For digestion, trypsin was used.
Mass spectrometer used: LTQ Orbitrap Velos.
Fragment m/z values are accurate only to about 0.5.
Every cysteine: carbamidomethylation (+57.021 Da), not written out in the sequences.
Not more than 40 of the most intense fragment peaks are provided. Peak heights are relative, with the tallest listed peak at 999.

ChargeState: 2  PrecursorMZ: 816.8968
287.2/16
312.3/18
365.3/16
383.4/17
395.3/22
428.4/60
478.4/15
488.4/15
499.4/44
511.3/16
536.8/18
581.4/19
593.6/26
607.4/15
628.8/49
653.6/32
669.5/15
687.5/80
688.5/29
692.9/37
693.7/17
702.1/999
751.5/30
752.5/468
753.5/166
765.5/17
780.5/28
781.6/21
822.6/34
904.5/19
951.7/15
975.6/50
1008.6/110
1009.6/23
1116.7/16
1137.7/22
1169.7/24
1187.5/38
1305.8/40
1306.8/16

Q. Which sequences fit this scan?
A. ETPPAEGEGHEAPIAK
Confidence: firm, 99%

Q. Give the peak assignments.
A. y4 = 428.4, y5 = 499.4, y8 = 822.6, y10 = 1008.6, y11 = 1137.7, y13 = 1305.8, y13++ = 653.6, y14++ = 702.1, y15++ = 752.5, y14-H2O++ = 692.9, b5-H2O = 478.4, b6-H2O = 607.4, b12-H2O = 1187.5, y10 M+1 = 1009.6, y13 M+1 = 1306.8

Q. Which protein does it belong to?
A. SH3 and PX domain-containing protein 2A (SH3PXD2A, Q5TCZ1), residues 360 to 375.

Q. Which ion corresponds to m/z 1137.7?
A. m/z: 1137.7 | Ion: y11 | Description: the last 11 residues (EGEGHEAPIAK), charge 1+

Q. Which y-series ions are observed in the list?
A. y4, y5, y8, y10, y11, y13, y14 and y15.